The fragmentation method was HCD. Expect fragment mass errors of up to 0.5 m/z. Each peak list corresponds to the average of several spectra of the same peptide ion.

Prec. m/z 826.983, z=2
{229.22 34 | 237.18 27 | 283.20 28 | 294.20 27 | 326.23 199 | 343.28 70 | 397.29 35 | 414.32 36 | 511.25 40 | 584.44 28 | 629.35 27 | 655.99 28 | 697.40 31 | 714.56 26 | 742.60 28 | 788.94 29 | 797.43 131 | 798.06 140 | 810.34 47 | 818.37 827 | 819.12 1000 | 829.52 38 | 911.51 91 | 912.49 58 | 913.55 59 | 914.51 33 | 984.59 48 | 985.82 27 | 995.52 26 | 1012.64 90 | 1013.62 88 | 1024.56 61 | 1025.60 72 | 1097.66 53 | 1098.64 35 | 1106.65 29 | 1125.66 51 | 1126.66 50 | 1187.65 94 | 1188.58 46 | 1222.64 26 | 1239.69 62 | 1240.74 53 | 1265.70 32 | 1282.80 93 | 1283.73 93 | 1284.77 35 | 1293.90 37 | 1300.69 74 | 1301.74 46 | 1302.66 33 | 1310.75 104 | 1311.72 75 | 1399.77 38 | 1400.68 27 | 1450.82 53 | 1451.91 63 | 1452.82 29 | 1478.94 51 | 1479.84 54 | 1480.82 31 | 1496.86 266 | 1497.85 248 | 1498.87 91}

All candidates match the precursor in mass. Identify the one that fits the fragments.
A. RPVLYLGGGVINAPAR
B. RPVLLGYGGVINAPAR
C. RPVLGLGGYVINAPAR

RPVLYLGGGVINAPAR, choice A. Matches among the b and y ions: 18 for A, 14 for B and 13 for C.

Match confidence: 0.99
Annotation: 343.28 y3+, 414.32 y4+, 797.43 y8+, 911.51 y10+, 1024.56 y11+, 1187.65 y12+, 1300.69 y13+, 1399.77 y14+, 1496.86 y15+, 629.35 b5+, 742.60 b6+, 913.55 b9+, 1012.64 b10+, 1125.66 b11+, 1239.69 b12+, 1310.75 b13+, 1478.94 b15+, 229.22 y2-NH3+, 326.23 y3-NH3+, 397.29 y4-NH3+, 511.25 y5-NH3+, 1283.73 y13-NH3+, 1479.84 y15-NH3+, 237.18 b2-NH3+, 995.52 b10-NH3+, 1222.64 b12-NH3+, 714.56 a6+, 984.59 a10+, 1097.66 a11+, 1282.80 a13+, 1450.82 a15+, 818.37 parent-H2O++, 912.49 y10+ iso1, 914.51 b9+ iso1, 1188.58 y12+ iso1, 1240.74 b12+ iso1, 1284.77 y13-NH3+ iso1, 1301.74 y13+ iso1, 1311.72 b13+ iso1, 1400.68 y14+ iso1, 1480.82 y15-NH3+ iso1, 1497.85 y15+ iso1